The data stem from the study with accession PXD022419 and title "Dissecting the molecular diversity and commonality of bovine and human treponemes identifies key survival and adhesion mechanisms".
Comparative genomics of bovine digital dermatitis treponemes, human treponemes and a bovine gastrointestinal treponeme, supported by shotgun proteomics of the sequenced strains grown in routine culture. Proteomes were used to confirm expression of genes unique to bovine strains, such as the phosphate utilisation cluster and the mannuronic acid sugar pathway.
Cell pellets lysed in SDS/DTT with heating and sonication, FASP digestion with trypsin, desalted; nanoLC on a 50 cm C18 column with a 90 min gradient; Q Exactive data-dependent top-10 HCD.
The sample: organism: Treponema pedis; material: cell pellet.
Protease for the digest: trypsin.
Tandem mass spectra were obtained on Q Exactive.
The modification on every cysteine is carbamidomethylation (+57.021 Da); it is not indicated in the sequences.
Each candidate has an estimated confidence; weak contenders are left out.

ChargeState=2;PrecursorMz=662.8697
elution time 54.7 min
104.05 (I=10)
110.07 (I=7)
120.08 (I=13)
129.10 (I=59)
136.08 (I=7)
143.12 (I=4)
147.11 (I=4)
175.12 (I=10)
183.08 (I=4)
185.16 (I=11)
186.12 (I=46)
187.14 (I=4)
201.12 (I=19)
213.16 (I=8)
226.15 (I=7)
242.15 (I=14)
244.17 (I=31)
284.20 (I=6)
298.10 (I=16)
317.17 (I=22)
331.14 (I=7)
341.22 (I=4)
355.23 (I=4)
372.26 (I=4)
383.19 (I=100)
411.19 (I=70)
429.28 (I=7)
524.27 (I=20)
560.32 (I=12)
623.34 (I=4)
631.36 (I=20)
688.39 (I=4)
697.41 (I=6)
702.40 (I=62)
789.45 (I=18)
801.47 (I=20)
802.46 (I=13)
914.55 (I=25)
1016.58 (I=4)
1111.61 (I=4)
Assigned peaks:
mz,ion
147.11,y1+ +K
244.17,y2+ +P
372.26,y3+ +K
429.28,y4+ +G
560.32,y5+ +M
631.36,y6+ +A
702.40,y7+ +A
801.47,y8+ +V
914.55,y9+ +L
183.08,b2+ +[Gln->pyro-Glu]-QA
298.10,b3+ +D
411.19,b4+ +I
524.27,b5+ +L
623.34,b6+ +V
129.10,y1-H2O+
226.15,y2-H2O+
355.23,y3-NH3+
383.19,a4+
185.16,LV-CO internal
186.12,GK internal
213.16,LV internal
242.15,VAA internal
284.20,LVA internal
317.17,MGK internal
331.14,AAMG internal
104.05,Imm-M
Possible identities:
1) [Gln->pyro-Glu]-QADILVAAMGKPK | confident, 99%
Monoisotopic mass: 1323.7221 Da | Precursor error: +2.1 ppm | Cleavages seen: 11 of 12 | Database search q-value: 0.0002 | Protein match: Bifunctional protein FolD (folD, S5ZWL1) | Protein positions: 203-215